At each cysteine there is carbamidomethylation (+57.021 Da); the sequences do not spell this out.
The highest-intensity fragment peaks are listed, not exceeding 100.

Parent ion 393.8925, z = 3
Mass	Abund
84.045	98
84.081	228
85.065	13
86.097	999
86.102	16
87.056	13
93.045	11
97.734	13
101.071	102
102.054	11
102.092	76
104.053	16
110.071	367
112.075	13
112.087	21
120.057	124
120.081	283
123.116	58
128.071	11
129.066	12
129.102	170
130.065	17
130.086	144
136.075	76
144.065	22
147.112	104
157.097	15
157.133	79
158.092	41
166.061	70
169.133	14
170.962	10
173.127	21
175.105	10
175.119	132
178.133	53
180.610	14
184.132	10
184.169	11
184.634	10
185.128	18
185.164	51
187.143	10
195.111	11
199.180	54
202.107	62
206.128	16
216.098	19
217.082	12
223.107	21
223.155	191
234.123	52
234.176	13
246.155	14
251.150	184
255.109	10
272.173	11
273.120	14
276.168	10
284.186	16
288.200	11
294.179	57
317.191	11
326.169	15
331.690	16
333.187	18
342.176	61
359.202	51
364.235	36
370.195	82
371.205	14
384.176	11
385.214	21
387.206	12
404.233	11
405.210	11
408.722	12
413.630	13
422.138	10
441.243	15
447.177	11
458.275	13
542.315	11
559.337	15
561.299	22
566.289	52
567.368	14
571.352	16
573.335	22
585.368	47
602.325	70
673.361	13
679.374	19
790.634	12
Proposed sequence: IHIHLGSQFK
P(correct): 99%
Mods: none
Elemental formula: C55H86N16O13
Explained intensity: 61%
Backbone bonds with an ion: 6 of 9
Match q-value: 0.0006
Assigned peaks:
147.112	y1 +K
294.179	y2 +F
566.289	y5 +GSQ
679.374	y6 +L
408.722	y7^2 +H
251.150	b2 +IH
364.235	b3 +I
129.102	y1-18
130.086	y1-17
276.168	y2-18
405.210	y3-17
223.155	a2
216.098	internal-SQ
255.109	internal-GSQ-18
273.120	internal-GSQ
84.045	Imm-Q-17
84.081	Imm-K-17
86.097	Imm-L/I
101.071	Imm-Q
110.071	Imm-H
120.081	Imm-F

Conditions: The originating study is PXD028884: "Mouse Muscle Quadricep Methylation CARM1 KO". Material from Mus musculus was analysed. Sample details: material: quadriceps muscle; genotype: CARM1 muscle knockout; extract: monomethyl arginine immunoaffinity enrichment. Digestion protease: trypsin. Setup: Q Exactive HF, HCD.